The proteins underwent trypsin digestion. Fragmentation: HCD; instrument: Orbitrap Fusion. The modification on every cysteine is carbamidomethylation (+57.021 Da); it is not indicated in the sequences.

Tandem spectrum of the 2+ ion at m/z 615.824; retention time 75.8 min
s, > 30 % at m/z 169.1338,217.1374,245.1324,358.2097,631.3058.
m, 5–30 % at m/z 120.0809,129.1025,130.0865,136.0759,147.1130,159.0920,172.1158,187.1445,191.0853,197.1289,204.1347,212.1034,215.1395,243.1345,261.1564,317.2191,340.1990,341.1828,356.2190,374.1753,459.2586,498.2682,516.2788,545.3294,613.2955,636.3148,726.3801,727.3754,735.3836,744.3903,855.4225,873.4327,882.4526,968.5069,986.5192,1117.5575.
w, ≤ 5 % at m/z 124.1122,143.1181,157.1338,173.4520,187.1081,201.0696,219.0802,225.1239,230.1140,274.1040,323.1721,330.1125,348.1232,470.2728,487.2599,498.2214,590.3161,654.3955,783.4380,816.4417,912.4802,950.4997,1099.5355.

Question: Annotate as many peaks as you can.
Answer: 129.1025 = y1-18, 130.0865 = y1-17, 147.1130 = y1, 212.1034 = int(PN), 215.1395 = int(LE-28), 217.1374 = a2, 225.1239 = int(LE-18), 243.1345 = int(LE), 245.1324 = b2, 261.1564 = y2, 274.1040 = int(DGT), 340.1990 = y3-18, 341.1828 = y3-17, 356.2190 = int(LEL), 374.1753 = int(MLE), 459.2586 = y4, 487.2599 = b4, 498.2682 = y5-18, 516.2788 = y5, 613.2955 = y6-18, 631.3058 = y6, 726.3801 = y7-18, 744.3903 = y7, 855.4225 = b8-18, 873.4327 = b8, 968.5069 = y9-18, 986.5192 = y9, 1117.5575 = y10

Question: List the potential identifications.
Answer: IMLELDGTPNK
Match probability: 99%
Competing matches: none close